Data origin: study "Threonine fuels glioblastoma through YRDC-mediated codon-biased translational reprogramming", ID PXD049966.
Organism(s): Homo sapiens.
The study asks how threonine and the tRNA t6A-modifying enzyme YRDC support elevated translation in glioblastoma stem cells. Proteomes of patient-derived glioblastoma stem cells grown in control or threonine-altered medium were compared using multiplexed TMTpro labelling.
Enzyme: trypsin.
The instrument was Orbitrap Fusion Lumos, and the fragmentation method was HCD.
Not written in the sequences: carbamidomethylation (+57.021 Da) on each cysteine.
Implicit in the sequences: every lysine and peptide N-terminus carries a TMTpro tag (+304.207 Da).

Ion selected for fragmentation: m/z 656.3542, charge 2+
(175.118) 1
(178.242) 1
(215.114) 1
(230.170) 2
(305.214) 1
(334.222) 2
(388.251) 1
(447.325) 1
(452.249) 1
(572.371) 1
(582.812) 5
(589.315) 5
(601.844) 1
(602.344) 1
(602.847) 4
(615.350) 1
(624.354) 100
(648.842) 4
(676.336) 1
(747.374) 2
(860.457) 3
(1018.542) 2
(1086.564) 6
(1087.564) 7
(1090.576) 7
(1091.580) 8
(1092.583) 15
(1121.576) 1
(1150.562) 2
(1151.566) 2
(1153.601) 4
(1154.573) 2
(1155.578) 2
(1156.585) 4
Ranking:
#1 M(+15.99)LASQASAGR - 0.90
Mods: oxidation on M1; Matched intensity: 55%; Cleavages seen: 4 of 9; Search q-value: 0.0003; From protein: Integrator complex subunit 1 (INTS1, Q8N201); Protein positions: 1483-1492; Species: Homo sapiens; Observed mass: 1310.694 Da; Residues the ladder does not order: S4-G9
Assigned peaks:
175.118,y_1+
676.336,y_7+
747.374,y_8+
860.457,y_9+
452.249,b_1+
215.114,y_2-NH3+
572.371,b_3-CH4SO+
624.354,p-CH4SO++
305.214,whole tag